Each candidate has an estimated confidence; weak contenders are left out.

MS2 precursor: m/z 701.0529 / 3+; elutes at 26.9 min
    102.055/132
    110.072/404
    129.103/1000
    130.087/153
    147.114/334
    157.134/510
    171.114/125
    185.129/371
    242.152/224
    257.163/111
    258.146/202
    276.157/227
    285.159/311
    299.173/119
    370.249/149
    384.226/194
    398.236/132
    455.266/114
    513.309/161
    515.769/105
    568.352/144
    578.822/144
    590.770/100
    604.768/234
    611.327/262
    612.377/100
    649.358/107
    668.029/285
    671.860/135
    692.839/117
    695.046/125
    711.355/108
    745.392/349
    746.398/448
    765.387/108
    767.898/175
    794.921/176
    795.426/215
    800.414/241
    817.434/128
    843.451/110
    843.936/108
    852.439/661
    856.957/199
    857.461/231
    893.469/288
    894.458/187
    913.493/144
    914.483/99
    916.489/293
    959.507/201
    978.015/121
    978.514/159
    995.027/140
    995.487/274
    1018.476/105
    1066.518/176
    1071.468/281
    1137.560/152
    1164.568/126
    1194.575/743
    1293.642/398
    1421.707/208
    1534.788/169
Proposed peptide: VGLKDVFGESGRPQELLEK
How sure: near certain
Formula: C93H153N25O30; Error: +7.3 ppm; Matched intensity: 43%; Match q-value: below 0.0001
Ions assigned:
y(1) 147.114
y(2) 276.157
y(10)^2+ 578.822
y(13)^2+ 745.392
y(14)^2+ 794.921
y(15)^2+ 852.439
y(16)^2+ 916.489
y(16)^3+ 611.327
y(18)^3+ 668.029
b(5) 513.309
b(6) 612.377
b(13)^2+ 671.860
b(15)^2+ 800.414
b(16)^2+ 856.957
b(17)^2+ 913.493
b(18)^2+ 978.015
y(1)-NH3 130.087
y(2)-H2O 258.146
y(15)-NH3^2+ 843.936
a(2) 129.103
parent-H2O^3+ 695.046
imm E 102.055
y(14)^2+ iso1 795.426
b(16)^2+ iso1 857.461
b(18)^2+ iso1 978.514
Apparently also in the isolation window: LAGGVAVIQVGAATETEMKEK [z=3] - b(2) 185.129, b(3) 242.152, b(4) 299.173, b(7) 568.352, y(6) 765.387, y(9) 1066.518, y(11) 1194.575, y(12) 1293.642, y(13) 1421.707, y(14) 1534.788

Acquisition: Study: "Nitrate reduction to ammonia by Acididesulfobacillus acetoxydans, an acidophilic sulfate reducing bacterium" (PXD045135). Organism of origin: Acididesulfobacillus acetoxydans. Cells sonicated, proteins reduced, alkylated, captured by protein aggregation capture, trypsin digested, C8 cleanup; nanoLC EASY-nLC1000 C18 50 min gradient, Orbitrap Exploris 480 DDA, MaxQuant LFQ. Conditions of this sample: strain: DSM 29876; material: cells; medium: anoxic basal medium with glycerol and yeast extract; time: mid-exponential phase; treatment: nitrate as electron acceptor (20 mM nitrate). Proteins were digested with trypsin. Which instrument and fragmentation? Orbitrap Exploris 480 and HCD.